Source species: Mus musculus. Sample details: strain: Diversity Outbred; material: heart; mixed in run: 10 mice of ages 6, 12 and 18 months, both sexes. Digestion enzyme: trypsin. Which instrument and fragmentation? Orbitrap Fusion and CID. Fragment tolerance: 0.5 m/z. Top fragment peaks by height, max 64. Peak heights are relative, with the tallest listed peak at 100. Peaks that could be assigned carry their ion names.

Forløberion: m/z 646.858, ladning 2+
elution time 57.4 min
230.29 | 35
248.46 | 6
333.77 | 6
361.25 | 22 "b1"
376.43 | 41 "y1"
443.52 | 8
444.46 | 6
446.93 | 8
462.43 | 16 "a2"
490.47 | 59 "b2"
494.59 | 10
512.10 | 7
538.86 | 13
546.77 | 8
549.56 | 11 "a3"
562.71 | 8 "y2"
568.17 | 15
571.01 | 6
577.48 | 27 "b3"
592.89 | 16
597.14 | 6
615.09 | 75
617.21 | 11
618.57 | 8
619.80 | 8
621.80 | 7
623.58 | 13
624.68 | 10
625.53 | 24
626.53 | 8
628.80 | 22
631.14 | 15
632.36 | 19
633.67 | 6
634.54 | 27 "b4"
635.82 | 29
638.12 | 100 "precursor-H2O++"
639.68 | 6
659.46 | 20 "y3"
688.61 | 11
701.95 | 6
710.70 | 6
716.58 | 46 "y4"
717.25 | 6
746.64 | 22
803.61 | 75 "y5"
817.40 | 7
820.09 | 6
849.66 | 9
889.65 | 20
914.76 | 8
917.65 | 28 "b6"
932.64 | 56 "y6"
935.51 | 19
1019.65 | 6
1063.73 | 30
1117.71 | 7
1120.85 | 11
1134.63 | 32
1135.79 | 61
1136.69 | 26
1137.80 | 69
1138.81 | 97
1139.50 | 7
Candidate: [TMT6plex]-MESGPWK[TMT6plex], high, 99%
Chemical formula: C53[13C]8H95N11[15N]2O15S | Monoisotopic mass: 1291.7000 Da | Intensity explained: 38% | Cleavages seen: 6 of 6 | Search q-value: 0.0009 | From protein: Small ribosomal subunit protein mS39 (Ptcd3, Q14C51) | Location: 232-238 | Precursor neutral mass: 1291.701 Da | Order taken from the database: none